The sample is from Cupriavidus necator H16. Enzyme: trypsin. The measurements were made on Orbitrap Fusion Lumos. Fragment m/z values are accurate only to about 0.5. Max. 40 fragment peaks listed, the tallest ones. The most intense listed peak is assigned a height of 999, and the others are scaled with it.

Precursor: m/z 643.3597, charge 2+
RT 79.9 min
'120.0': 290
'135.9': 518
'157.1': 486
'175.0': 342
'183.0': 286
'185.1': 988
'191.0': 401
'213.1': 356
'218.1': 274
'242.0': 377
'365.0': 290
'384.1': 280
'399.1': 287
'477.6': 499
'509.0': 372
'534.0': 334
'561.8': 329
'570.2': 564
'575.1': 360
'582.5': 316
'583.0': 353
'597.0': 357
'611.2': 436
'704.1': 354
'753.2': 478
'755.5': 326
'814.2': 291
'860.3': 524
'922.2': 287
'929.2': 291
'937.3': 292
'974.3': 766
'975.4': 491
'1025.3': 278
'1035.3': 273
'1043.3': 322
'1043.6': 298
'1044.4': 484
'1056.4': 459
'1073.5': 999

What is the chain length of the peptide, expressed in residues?
12 residues long.

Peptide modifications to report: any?
Nope.

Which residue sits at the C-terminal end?
Arginine, written R.

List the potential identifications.
IVVNGVEESLAR, 0.99

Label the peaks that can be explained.
157.1 (y1-H2O), 175.0 (y1), 185.1 (a2), 213.1 (b2), 575.1 (y5), 704.1 (y6), 860.3 (y8), 974.3 (y9), 975.4 (y9 iso1), 1073.5 (y10)

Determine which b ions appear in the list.
b2.